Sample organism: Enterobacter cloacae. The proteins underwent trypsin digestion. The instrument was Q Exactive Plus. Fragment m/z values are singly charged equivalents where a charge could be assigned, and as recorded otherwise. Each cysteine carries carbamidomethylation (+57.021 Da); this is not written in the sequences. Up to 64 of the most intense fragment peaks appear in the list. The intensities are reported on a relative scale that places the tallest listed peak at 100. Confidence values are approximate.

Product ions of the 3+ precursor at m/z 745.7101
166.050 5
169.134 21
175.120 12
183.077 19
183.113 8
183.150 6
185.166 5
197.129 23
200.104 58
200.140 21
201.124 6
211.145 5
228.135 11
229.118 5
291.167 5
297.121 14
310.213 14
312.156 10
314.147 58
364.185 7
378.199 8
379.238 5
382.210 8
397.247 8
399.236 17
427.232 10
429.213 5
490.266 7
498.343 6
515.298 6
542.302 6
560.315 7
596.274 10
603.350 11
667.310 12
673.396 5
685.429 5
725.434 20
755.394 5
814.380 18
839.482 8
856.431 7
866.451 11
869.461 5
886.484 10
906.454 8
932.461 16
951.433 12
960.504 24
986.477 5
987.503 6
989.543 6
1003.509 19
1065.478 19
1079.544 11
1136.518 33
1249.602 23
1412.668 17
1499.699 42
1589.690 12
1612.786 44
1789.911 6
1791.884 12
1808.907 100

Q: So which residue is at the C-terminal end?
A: Lysine, K.

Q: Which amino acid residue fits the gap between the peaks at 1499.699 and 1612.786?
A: That is a gap of 113.087, so it matches leucine or isoleucine (L/I) (residue mass 113.084).

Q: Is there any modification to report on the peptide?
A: No, nothing to report.

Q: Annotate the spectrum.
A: [(291.17, "y3 +GSK"), (378.20, "y4 +S"), (596.27, "y6 +SM"), (667.31, "y7 +A"), (814.38, "y8 +F"), (951.43, "y9 +H"), (1065.48, "y10 +N"), (1136.52, "y11 +A"), (1249.60, "y12 +L"), (1412.67, "y13 +Y"), (1499.70, "y14 +S"), (1612.79, "y15 +L"), (856.43, "y16^2 +V"), (1808.91, "y17 +P"), (200.10, "b2 +AQ"), (314.15, "b3 +N"), (427.23, "b4 +I"), (1791.88, "y17-NH3"), (183.08, "b2-NH3"), (297.12, "b3-NH3"), (399.24, "a4"), (169.13, "internal PV-CO"), (183.11, "internal LS-H2O"), (183.15, "internal IP-CO"), (197.13, "internal PV"), (200.14, "internal NI-CO"), (201.12, "internal LS"), (211.15, "internal IP"), (228.14, "internal NI"), (310.21, "internal IPV"), (364.19, "internal LSY"), (397.25, "internal PVLS"), (673.40, "internal PVLSYL")]

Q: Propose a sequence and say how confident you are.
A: {"AQNIPVLSYLANHFASMSGSK": "very high"}

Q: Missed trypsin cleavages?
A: Zero.

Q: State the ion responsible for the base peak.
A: For m/z 1808.907, the assignment is y17: the last 17 residues (PVLSYLANHFASMSGSK), charge 1+.